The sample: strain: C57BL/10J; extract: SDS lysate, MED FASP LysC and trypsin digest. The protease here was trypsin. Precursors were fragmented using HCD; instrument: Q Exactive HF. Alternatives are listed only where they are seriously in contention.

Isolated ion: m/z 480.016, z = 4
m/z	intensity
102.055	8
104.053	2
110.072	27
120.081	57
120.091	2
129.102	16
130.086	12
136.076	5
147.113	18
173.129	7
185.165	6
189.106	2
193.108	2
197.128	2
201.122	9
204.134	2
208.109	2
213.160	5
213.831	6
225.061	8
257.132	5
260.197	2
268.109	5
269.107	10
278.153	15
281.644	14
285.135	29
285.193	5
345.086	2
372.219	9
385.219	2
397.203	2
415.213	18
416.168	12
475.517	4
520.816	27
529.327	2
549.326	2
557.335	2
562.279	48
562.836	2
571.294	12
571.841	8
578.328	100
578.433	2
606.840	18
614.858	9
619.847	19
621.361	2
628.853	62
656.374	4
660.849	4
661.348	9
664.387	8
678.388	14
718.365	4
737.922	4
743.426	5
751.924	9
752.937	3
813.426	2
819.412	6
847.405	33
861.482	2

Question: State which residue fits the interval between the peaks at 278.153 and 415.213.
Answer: Gap 137.060: histidine (H), residue mass 137.059.

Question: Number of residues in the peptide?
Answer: Residues: 16.

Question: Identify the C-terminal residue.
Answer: Lysine, i.e. K.

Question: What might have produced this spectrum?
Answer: DLRLVVRSTDTVFHMK (firm, 99%)

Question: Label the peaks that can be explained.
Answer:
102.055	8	unknown
104.053	2	imm. M
110.072	27	imm. H
120.081	57	imm. F
120.091	2	unknown
129.102	16	y1-H2O+
130.086	12	y1-NH3+
136.076	5	unknown
147.113	18	y1+
173.129	7	unknown
185.165	6	LV-CO internal
189.106	2	unknown
193.108	2	unknown
197.128	2	unknown
201.122	9	a2+
204.134	2	unknown
208.109	2	y3++
213.160	5	LV internal
213.831	6	unknown
225.061	8	unknown
257.132	5	unknown
260.197	2	unknown
268.109	5	unknown
269.107	10	HM internal
278.153	15	y2+
281.644	14	y4++
285.135	29	FH internal
285.193	5	unknown
345.086	2	unknown
372.219	9	unknown
385.219	2	b3+
397.203	2	y3-H2O+
415.213	18	y3+
416.168	12	unknown
475.517	4	precursor-H2O++++
520.816	27	b9++
529.327	2	unknown
549.326	2	unknown
557.335	2	unknown
562.279	48	y4+
562.836	2	unknown
571.294	12	unknown
571.841	8	unknown
578.328	100	b10++
578.433	2	unknown
606.840	18	unknown
614.858	9	unknown
619.847	19	b11-H2O++
621.361	2	unknown
628.853	62	b11++
656.374	4	unknown
660.849	4	y11++
661.348	9	y5+
664.387	8	unknown
678.388	14	b12++
718.365	4	unknown
737.922	4	unknown
743.426	5	unknown
751.924	9	b13++
752.937	3	unknown
813.426	2	unknown
819.412	6	unknown
847.405	33	unknown
861.482	2	unknown

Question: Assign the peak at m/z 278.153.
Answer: Ion: y2+. m/z: 278.153. Corresponds to the last 2 residues (MK), charge 1+.